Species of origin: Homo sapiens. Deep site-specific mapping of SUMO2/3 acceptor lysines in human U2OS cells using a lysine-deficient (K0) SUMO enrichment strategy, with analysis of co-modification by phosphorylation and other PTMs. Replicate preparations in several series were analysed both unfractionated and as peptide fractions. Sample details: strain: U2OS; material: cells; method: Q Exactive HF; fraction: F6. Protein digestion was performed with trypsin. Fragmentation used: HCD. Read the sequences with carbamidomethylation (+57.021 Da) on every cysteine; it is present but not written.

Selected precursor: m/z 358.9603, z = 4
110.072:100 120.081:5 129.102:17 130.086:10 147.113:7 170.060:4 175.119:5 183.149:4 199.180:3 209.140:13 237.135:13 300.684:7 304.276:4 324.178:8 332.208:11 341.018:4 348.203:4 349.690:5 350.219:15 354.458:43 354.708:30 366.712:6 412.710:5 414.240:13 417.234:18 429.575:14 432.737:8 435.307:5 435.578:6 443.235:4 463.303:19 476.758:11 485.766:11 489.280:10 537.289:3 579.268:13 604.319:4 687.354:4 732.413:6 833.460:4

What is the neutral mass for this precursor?
1431.812 Da; that is (m/z − 1.00728) times 4.

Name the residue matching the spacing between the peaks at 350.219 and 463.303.
Observed 113.084, residue mass 113.084, matched to leucine or isoleucine (L/I).

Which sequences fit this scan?
HVLIHTGQRPFK
Reliability: near certain

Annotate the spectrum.
- 110.07: imm H
- 120.08: imm F
- 129.10: y1-18
- 130.09: y1-17
- 147.11: y1
- 209.14: a2
- 237.14: b2
- 300.68: b5^2
- 324.18: y8^3
- 332.21: b3-18
- 348.20: b9^3
- 350.22: b3
- 354.46: precursor-18^4
- 354.71: precursor-18^4 M+1
- 366.71: y6^2
- 417.23: y7^2
- 429.58: b11^3
- 435.31: a4
- 443.24: int. TGQR
- 463.30: b4
- 476.76: y8-18^2
- 485.77: y8^2
- 732.41: y6
- 833.46: y7

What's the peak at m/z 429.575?
m/z 429.575 = b11^3; the first 11 residues (HVLIHTGQRPF), charge 3+.

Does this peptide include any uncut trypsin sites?
No missed sites.

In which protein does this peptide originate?
Zinc finger protein 770 (ZNF770, Q6IQ21), residues 178 to 189.